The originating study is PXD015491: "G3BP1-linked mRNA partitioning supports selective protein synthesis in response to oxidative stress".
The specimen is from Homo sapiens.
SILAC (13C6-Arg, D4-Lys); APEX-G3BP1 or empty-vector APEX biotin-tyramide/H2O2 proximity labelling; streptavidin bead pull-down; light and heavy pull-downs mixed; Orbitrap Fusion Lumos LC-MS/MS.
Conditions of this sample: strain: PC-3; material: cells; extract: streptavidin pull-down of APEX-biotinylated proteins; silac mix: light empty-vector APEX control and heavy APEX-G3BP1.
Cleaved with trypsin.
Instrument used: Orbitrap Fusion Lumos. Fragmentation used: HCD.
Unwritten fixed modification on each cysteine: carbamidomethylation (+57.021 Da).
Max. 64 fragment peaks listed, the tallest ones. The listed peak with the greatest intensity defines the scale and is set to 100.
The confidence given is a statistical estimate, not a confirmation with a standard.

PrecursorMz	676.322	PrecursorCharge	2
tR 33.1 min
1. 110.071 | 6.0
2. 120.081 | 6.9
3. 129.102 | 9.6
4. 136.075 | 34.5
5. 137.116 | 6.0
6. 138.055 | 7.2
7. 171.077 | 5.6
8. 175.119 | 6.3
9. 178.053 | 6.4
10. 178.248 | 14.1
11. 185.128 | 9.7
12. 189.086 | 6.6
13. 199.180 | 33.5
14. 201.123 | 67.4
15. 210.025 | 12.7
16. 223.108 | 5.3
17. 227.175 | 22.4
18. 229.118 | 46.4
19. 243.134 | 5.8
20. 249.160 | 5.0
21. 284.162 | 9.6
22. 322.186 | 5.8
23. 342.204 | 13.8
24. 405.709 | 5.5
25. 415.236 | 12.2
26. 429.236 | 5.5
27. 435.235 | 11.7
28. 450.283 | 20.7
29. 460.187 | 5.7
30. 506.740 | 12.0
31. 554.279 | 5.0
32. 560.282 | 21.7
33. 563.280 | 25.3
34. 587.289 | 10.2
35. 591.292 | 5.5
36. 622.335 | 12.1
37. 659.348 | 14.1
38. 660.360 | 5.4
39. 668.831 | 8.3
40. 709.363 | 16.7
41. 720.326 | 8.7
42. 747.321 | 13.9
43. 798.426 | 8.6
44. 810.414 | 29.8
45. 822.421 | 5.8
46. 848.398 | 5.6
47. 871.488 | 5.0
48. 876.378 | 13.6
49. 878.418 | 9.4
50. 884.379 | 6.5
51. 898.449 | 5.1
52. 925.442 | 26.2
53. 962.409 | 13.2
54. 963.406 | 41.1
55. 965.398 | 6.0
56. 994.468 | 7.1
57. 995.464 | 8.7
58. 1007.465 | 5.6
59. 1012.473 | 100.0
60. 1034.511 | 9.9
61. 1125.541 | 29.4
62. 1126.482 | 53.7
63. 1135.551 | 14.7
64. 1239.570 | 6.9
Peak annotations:
y1	185.13
y3	415.24
y5	587.29
y6	747.32
y8	962.41
b2	227.18
a2	199.18
Y immonium	136.08
Shortlist: {"ILYSQCGDVMR(+10)": "85%"}
Monoisotopic mass: 1350.6300 Da
Intensity explained: 15%
Cleavages seen: 6 of 10
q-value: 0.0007
Order not shown by the fragments: S4-Q5, G7-D8, V9-M10